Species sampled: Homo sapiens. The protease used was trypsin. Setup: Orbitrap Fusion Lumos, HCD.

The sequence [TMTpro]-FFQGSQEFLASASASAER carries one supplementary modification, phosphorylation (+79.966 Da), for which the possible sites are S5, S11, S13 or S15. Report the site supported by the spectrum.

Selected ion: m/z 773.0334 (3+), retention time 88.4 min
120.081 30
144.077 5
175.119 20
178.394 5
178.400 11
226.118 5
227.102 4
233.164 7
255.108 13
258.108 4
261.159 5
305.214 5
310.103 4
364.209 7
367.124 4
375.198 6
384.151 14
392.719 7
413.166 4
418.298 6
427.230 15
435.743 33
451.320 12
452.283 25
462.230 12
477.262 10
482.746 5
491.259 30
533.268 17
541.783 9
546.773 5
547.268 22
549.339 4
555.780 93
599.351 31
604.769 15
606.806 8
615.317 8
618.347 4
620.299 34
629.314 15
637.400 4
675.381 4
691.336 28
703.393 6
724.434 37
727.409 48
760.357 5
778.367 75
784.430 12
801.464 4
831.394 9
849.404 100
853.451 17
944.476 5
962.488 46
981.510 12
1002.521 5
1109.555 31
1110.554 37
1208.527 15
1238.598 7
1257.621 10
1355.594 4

The modification is located at S5, i.e. [TMTpro]-FFQGS[Phospho]QEFLASASASAER. Fits S5, not S11: y8 at 778.367, y9 at 849.404 and y10 at 962.488. Putting the modification on S5 matches y8 at 778.367, y9 at 849.404 and y10 at 962.488; putting it on S13 does not. Fits S5, not S15: y8 at 778.367, y9 at 849.404 and y10 at 962.488.

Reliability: firm, 99%
Annotated peaks: y1 175.119, y3 375.198, y4 462.230, y5 533.268, y6 620.299, y7 691.336, y8 778.367, y9 849.404, y10 962.488, y11 1109.555, y12 1238.598, b1 452.283, b2 599.351, b3 727.409, b4 784.430, b7 1208.527, b8 1355.594, y8-H2O 760.357, y9-H2O 831.394, y10-H2O 944.476, y11-NH3++ 546.773, b5-H3PO4 853.451, b6-H3PO4 981.510, b7-H3PO4 1110.554, b8-H3PO4 1257.621, internal-FL-CO 233.164, internal-QE 258.108, internal-FL 261.159, Imm-F 120.081, intact tag 305.214